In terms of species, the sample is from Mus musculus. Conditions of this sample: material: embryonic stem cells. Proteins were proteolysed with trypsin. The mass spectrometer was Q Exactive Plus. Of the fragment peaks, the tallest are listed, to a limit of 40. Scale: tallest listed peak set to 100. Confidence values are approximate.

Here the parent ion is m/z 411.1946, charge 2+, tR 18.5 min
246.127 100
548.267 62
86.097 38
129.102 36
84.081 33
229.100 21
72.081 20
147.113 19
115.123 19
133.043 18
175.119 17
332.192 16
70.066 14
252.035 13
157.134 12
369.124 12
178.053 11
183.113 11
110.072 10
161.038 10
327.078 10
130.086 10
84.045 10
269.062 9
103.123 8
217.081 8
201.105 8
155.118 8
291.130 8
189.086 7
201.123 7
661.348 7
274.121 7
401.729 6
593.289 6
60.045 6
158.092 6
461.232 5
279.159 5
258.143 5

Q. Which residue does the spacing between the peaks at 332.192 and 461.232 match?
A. It works out to 129.040, which fits glutamate (E) (residue mass 129.043).

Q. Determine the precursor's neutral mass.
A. 820.375 Da. Working: subtract the proton mass 1.00728 from the m/z, then multiply by 2.

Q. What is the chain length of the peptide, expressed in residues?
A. Peptide length = 7 residues.

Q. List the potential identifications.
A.
1. C(cam)ISEGQK | 99%

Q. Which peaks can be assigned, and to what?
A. 246.127 [a2], 548.267 [y5], 86.097 [imm L/I], 129.102 [y1-H2O], 84.081 [imm K-NH3], 147.113 [y1], 133.043 [a1], 332.192 [y3], 183.113 [IS-H2O internal], 130.086 [y1-NH3], 84.045 [imm E-H2O], 217.081 [SE internal], 189.086 [SE-CO internal], 201.123 [IS internal], 661.348 [y6], 274.121 [b2], 60.045 [imm S], 461.232 [y4], 258.143 [y2-NH3]

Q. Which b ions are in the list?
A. b2.

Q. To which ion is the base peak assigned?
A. m/z 246.127 is assigned as a2, that is, the first 2 residues (CI), charge 1+, minus CO.

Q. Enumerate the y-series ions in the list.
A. y1, y3, y4, y5 and y6.

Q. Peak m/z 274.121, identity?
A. For m/z 274.121, the assignment is b2: the first 2 residues (CI), charge 1+.